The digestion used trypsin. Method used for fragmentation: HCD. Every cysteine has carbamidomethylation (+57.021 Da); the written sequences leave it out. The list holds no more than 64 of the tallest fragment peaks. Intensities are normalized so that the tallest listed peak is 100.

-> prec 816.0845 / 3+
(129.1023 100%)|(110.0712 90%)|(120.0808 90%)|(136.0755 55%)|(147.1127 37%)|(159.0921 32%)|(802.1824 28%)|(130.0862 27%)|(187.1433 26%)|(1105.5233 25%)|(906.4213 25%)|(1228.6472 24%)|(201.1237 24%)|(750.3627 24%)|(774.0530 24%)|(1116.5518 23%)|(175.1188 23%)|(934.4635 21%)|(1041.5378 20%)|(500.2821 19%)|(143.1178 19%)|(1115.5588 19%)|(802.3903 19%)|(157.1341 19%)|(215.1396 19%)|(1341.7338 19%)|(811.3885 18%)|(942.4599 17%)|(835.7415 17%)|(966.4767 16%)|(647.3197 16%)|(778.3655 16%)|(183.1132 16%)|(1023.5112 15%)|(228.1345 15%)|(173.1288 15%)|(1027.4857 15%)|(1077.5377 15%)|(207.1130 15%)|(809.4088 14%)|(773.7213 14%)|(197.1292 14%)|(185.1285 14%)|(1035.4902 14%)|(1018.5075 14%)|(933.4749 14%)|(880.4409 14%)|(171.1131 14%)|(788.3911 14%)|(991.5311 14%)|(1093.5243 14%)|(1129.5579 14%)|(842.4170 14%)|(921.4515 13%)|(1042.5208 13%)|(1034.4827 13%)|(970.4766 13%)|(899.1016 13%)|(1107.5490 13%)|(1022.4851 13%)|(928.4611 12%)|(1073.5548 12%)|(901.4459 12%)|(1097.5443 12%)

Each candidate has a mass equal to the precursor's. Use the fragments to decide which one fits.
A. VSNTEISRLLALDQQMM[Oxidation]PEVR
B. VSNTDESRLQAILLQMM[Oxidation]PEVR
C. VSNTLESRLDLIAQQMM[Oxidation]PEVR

It is C, VSNTLESRLDLIAQQMM[Oxidation]PEVR.

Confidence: very likely
Other possibilities: VSNTLESRLDLIAQQM[Oxidation]MPEVR: long shot
Marked peaks for the first candidate:
175.12,y1
500.28,y4
647.32,y5
778.37,y6
842.42,y7-CH4SO
906.42,y7
966.48,y16++
970.48,y8-CH4SO
1034.48,y8
1035.49,y8 isotope
1073.55,y18++
1097.54,b10-H2O
1105.52,y9
1115.56,b10
1228.65,b11
1341.73,b12